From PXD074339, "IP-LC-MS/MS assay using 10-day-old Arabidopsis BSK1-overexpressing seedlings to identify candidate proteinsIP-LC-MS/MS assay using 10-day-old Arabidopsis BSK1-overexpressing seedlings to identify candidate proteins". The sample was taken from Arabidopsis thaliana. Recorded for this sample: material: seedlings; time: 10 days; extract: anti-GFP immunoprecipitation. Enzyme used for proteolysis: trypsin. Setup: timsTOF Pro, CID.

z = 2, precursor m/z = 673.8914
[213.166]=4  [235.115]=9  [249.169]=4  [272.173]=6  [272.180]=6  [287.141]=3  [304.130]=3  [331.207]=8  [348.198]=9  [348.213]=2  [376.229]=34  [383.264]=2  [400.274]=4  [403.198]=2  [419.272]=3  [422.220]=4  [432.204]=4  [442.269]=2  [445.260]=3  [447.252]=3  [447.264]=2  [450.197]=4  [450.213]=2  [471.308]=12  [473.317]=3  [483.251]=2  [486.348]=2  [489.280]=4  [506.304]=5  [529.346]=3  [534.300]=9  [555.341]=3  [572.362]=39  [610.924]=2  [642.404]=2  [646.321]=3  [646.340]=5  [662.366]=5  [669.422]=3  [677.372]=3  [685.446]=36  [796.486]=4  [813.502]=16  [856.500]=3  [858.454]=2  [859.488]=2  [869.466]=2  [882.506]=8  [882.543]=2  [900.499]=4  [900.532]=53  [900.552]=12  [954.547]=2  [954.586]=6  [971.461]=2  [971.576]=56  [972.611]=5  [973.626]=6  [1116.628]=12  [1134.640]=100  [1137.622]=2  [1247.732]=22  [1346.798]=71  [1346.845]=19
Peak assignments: 1134.640 is y10, 1346.798 is precursor, 971.576 is y9, 900.532 is y8, 572.362 is y5, 685.446 is y6, 376.229 is b3, 1247.732 is y11, 813.502 is y7, 1116.628 is y10-H2O, 471.308 is y4, 348.198 is int(IYA), 534.300 is b5, 882.506 is y8-H2O, 272.173 is y2, 506.304 is a5, 662.366 is b6, 400.274 is y3, 796.486 is y7-NH3, 213.166 is b2, 555.341 is y5-NH3, 419.272 is a4, 287.141 is int(ASQ), 447.264 is b4, 954.547 is y9-NH3
Call: VIYASQITAKPR
Match probability: 0.99
Close rivals: none found
Mods: none
Precursor error: -2.6 ppm
Explained intensity: 77%
Cleavages seen: 10 of 11
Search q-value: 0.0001